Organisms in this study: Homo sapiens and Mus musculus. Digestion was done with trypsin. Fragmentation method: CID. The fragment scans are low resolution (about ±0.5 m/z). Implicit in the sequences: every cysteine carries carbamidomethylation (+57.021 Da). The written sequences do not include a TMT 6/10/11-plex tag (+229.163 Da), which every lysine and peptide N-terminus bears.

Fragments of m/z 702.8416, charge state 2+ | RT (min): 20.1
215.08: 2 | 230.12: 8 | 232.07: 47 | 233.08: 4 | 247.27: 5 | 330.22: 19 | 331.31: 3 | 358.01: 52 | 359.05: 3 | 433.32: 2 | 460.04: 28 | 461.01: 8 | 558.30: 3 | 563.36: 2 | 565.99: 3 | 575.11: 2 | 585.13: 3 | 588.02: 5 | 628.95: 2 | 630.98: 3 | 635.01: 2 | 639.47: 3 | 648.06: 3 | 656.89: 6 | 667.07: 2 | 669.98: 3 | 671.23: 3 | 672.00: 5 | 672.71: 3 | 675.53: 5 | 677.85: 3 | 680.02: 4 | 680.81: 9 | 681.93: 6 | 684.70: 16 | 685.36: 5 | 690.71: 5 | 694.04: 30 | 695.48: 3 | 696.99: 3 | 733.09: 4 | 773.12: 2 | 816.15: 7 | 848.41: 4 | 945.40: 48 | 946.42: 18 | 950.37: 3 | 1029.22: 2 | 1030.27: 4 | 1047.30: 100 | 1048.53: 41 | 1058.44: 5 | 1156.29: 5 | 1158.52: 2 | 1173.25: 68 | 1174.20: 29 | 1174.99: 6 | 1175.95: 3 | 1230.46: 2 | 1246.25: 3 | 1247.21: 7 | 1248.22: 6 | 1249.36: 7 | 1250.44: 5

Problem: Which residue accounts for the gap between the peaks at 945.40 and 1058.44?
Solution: With a residue mass of 113.08, leucine or isoleucine (L/I) matches the gap of 113.04.

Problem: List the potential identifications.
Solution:
  QPGCTGDLDGR	99%

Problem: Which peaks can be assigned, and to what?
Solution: 232.07 (y2), 460.04 (y4), 575.11 (y5), 733.09 (y7), 1047.30 (y10), 358.01 (b1), 672.00 (b4), 773.12 (b5), 945.40 (b7), 1058.44 (b8), 1173.25 (b9), 1230.46 (b10), 1029.22 (y10-H2O), 1156.29 (b9-NH3), 330.22 (a1), 359.05 (b1 iso1), 461.01 (y4 iso1), 946.42 (b7 iso1), 1174.20 (b9 iso1)

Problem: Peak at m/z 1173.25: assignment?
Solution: The annotation at m/z 1173.25 is b9, which stands for the first 9 residues (QPGCTGDLD), charge 1+.

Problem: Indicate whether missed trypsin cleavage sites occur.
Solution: None were missed.

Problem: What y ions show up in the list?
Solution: y2, y4, y5, y7 and y10.